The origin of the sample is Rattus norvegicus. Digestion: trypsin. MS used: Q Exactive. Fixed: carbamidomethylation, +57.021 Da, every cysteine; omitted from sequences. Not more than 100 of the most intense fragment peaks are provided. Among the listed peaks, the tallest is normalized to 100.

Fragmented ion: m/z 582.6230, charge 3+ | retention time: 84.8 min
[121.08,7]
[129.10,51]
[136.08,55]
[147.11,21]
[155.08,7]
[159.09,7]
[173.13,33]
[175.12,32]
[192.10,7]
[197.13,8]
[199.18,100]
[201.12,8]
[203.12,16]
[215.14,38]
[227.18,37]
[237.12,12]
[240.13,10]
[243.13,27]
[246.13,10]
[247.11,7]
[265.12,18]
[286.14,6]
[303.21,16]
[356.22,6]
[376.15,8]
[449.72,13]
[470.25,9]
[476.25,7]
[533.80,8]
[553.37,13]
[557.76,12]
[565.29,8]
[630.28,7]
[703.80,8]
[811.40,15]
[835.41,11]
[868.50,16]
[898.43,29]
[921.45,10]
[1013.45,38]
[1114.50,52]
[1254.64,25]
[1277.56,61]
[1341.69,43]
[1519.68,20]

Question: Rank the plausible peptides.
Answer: {"LLLEYTDSSYEEKR": 0.99}

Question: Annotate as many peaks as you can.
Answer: 136.08 immonium Y, 175.12 y1, 199.18 a2, 215.14 internal LE-CO, 227.18 b2, 237.12 internal YT-CO, 243.13 internal LE, 247.11 internal YT-H2O, 265.12 internal YT, 303.21 y2, 356.22 internal LLE, 449.72 y7++, 557.76 y9++, 630.28 y10-H2O++, 703.80 y11++, 811.40 y6, 898.43 y7, 1013.45 y8, 1114.50 y9, 1277.56 y10, 1519.68 y12

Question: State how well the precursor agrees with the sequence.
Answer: Since the calculated m/z is 582.6246, the error works out to -2.7 ppm.